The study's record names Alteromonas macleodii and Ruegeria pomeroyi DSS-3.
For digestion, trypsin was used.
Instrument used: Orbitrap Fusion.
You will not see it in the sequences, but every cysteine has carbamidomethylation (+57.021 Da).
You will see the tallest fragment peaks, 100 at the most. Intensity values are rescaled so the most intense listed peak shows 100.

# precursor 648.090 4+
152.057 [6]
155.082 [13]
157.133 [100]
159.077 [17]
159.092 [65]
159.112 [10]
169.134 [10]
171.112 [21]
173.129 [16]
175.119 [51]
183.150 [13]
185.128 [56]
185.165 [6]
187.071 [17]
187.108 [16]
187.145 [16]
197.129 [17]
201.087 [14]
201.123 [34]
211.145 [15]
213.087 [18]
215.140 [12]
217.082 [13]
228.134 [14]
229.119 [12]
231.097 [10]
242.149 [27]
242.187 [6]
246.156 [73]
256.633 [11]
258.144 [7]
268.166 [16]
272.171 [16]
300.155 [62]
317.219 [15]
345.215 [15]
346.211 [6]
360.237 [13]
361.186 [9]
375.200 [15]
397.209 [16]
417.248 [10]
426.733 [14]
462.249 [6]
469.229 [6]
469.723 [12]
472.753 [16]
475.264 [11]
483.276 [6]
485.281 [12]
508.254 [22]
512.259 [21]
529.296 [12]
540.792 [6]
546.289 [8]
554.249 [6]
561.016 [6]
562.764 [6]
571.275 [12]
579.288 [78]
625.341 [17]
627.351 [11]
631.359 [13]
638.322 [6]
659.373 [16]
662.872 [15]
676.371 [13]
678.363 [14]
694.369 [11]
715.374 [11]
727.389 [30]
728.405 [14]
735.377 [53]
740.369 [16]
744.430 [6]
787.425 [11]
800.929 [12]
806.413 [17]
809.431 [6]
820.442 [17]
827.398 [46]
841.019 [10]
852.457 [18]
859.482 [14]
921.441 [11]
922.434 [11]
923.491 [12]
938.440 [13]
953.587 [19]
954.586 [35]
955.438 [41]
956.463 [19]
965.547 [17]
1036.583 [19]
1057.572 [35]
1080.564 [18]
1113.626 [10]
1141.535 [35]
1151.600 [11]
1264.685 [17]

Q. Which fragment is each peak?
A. 175.12 = y_1 +R | 246.16 = y_2 +A | 375.20 = y_3 +E | 512.26 = y_4 +H | 256.63 = y_4^2+ | 625.34 = y_5 +I | 740.37 = y_6 +D | 827.40 = y_7 +S | 1141.54 = y_9 +WQ | 571.28 = y_9^2+ | 185.13 = b_2 +AL | 300.16 = b_3 +D | 965.55 = b_9 | 483.28 = b_9^2+ | 1264.69 = b_12 +LAD | 938.44 = y_8-NH3 | 469.23 = y_8-H2O^2+ | 469.72 = y_8-NH3^2+ | 562.76 = y_9-NH3^2+ | 1080.56 = y_19-NH3^2+ | 659.37 = b_13-H2O^2+ | 809.43 = b_15-NH3^2+ | 157.13 = a_2 | 159.09 = imm W

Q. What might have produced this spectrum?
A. ALDLPDRLALADALWQSDIHEAR
Match confidence: 98%

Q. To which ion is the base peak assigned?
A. The signal at m/z 157.133 corresponds to a_2, namely the first 2 residues (AL), charge 1+, minus CO.

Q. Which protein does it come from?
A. DNA alkylation repair enzyme (SPO2798, Q5LPQ0, Ruegeria pomeroyi), residues 49 to 71.

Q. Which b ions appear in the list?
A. b2, b3, b9 and b12.

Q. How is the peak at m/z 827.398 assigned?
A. m/z 827.398, ion y_7, the last 7 residues (SDIHEAR), charge 1+.